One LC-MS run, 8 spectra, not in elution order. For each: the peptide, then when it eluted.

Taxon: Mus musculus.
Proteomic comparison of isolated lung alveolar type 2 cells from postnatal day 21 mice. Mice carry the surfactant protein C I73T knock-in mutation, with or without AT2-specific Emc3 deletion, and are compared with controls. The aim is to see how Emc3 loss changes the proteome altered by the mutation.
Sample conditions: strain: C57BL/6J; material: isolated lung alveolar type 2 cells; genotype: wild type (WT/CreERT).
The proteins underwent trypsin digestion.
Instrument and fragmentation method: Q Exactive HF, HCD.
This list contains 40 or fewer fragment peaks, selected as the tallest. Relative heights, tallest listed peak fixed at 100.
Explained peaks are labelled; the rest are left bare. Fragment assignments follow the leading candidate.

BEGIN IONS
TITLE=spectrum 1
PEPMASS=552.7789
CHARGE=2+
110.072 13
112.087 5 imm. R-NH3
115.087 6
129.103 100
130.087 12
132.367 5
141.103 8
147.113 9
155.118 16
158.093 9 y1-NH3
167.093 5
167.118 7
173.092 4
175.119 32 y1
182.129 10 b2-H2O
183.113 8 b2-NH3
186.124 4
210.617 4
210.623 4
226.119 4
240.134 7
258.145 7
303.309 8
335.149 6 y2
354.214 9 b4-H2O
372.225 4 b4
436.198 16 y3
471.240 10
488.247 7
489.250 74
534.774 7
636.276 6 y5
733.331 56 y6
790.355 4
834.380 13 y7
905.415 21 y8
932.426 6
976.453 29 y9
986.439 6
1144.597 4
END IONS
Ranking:
* KAATPAETC[Carbamidomethyl]R 99%
RT: 6.9 min

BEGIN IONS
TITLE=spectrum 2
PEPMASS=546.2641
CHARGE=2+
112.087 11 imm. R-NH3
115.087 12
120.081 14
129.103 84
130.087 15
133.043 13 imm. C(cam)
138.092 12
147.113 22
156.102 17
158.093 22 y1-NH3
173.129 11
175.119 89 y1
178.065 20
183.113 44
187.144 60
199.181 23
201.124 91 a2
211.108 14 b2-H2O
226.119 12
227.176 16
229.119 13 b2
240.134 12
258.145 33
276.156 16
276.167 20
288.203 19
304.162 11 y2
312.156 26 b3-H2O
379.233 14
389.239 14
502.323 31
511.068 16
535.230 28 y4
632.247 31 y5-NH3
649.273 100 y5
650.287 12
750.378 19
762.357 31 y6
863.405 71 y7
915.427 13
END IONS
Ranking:
* EVTINC[Carbamidomethyl]AER 99%
RT: 21.3 min

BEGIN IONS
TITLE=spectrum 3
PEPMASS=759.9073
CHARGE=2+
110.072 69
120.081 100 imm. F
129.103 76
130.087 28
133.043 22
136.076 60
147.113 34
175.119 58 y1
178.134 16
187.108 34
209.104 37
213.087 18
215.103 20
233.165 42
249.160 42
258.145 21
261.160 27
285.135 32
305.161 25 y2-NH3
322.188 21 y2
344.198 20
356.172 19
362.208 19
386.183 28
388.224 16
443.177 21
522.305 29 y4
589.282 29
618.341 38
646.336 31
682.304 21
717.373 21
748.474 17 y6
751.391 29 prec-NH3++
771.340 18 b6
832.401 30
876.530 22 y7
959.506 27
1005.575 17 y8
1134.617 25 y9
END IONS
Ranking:
* NNREEQIISLFR 99%
RT: 101.8 min

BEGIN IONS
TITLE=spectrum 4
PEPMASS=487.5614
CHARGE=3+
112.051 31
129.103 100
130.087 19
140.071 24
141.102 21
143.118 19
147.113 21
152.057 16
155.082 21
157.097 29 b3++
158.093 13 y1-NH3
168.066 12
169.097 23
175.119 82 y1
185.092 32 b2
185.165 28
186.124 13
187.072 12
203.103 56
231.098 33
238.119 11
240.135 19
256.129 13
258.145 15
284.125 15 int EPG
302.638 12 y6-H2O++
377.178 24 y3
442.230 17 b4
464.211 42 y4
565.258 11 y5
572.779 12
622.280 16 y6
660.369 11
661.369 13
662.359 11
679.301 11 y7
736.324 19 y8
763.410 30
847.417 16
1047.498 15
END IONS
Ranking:
* SPKEPGEGGGTSSDR 99%
RT: 7.2 min

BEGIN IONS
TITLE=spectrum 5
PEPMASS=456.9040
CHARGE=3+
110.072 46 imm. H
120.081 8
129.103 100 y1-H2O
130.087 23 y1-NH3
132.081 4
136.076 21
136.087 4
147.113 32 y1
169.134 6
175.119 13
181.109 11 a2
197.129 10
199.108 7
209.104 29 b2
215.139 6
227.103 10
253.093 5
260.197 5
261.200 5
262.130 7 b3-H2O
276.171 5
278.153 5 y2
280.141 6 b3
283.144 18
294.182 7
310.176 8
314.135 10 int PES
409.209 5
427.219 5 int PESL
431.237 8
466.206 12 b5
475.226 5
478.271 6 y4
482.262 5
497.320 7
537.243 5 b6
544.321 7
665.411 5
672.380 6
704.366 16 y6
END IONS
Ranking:
* HAAADAKPESLMK 99%
RT: 18.5 min

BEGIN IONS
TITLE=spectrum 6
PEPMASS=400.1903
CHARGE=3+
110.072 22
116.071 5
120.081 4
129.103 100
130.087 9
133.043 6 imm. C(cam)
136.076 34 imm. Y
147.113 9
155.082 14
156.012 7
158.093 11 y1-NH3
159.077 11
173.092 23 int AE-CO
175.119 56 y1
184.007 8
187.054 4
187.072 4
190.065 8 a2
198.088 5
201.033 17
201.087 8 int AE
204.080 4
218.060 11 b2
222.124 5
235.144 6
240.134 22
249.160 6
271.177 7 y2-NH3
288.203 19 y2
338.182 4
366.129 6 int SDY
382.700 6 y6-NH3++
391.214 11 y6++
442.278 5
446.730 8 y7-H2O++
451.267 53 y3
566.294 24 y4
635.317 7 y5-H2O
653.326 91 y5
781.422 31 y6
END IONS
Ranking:
* GC[Carbamidomethyl]AEKSDYIR 99%
RT: 12.8 min

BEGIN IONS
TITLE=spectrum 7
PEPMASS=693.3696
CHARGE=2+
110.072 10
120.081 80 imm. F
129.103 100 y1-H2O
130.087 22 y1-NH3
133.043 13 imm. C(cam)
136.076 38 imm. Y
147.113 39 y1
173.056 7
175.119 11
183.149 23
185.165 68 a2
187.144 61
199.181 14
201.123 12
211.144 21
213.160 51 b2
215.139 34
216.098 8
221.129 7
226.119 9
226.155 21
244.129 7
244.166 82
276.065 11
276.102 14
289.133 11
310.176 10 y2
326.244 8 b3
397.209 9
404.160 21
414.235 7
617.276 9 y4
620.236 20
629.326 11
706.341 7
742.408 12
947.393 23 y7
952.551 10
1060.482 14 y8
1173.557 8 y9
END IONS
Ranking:
* LVILSQDC[Carbamidomethyl]FYK 90%
RT: 95.5 min

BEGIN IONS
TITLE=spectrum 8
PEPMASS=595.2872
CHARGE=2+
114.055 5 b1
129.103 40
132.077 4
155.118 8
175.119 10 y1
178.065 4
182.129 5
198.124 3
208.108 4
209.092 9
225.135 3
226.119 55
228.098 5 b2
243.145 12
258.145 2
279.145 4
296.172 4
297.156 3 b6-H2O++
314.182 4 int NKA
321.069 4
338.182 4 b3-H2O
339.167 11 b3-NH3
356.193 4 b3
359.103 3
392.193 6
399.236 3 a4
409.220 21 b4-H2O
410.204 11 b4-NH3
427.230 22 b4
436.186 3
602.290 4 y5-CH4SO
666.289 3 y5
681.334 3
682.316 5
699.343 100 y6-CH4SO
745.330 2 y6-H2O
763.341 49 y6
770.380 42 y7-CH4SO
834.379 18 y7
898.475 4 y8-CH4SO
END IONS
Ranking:
* [Acetyl]-ANKAPSQM[Oxidation]ER 99%
RT: 8.5 min